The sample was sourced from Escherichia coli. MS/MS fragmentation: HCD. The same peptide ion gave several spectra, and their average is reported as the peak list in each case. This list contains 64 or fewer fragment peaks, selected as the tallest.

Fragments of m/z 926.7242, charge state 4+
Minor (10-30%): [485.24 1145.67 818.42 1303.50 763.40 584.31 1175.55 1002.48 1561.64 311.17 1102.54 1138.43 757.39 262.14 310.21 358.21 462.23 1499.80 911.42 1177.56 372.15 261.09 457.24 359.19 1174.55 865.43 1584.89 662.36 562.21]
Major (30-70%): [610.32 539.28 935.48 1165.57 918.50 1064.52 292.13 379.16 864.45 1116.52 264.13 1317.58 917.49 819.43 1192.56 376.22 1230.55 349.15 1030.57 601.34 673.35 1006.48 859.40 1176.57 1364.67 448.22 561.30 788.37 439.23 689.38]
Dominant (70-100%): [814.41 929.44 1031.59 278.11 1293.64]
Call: GYQLVSDAASLNSVTEANQQKPLLGLFADGNMPVR - 90%
Elemental formula: C161H259N45O53S | Monoisotopic mass: 3702.8676 Da | Organism: Escherichia coli | Order not fixed by the main ion series: G1-Q3, S6-K21, P22-L24, G25-L26, G30-R35
Ions assigned:
673.35  y(6)
788.37  y(7)
859.40  y(8)
1006.48  y(9)
1176.57  y(11)
1499.80  y(14)
349.15  b(3)
462.23  b(4)
561.30  b(5)
1102.54  y(10)-NH3
1177.56  y(11) iso1